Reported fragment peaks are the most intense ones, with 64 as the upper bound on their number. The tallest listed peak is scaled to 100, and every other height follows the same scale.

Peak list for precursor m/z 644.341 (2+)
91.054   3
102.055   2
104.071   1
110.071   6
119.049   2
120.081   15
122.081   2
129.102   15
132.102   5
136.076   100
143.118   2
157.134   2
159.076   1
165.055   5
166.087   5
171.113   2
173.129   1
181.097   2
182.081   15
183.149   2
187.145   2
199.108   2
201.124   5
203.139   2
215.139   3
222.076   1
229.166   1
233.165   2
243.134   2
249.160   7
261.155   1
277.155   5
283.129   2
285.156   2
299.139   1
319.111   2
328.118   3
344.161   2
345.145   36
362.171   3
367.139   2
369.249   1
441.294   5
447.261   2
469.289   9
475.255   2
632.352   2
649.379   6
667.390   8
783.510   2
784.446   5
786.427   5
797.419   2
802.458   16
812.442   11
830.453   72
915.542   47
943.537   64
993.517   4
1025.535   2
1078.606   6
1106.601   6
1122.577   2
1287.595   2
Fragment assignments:
- 182.081: y1
- 345.145: y2
- 469.289: b5
- 667.390: b7
- 830.453: b8
- 943.537: b9
- 1106.601: b10
- 649.379: b7-H2O
- 812.442: b8-H2O
- 441.294: a5
- 802.458: a8
- 915.542: a9
- 1078.606: a10
- 143.118: GI-CO internal
- 171.113: GI internal
- 181.097: PT-H2O internal
- 199.108: PT internal
- 249.160: YI-CO internal
- 277.155: YI internal
- 344.161: PTY-H2O internal
- 362.171: PTY internal
- 475.255: IPTY internal
- 136.076: immonium Y
Top candidate: AARGIPTYIYY
Confidence in the match: 99%
Modifications: none | Calculated monoisotopic mass: 1286.6659 Da | Share of listed intensity explained: 77% | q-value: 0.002 | Protein match: Chromodomain-helicase-DNA-binding protein 1-like (CHD1L, Q86WJ1) | Measured neutral mass: 1286.667 Da

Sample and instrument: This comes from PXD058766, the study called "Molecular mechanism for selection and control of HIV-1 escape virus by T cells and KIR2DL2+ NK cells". Species listed for the study: Homo sapiens and Human immunodeficiency virus 1. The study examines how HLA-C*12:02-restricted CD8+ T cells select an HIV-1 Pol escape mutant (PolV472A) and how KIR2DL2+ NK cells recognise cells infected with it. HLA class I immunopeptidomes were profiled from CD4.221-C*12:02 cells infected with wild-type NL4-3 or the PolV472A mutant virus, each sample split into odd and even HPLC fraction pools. Conditions of this sample: strain: CD4.221-C*12:02; material: B lymphoblastoid cells; treatment: HIV-1 NL4-3 PolV472A infection; genotype: virus Pol V472A mutant; time: 3 days post infection; extract: HLA class I peptides (W6/32 immunoprecipitation); fraction: even fraction pool. No protease was used to prepare these peptides. The experiment used Q Exactive HF as its mass spectrometer.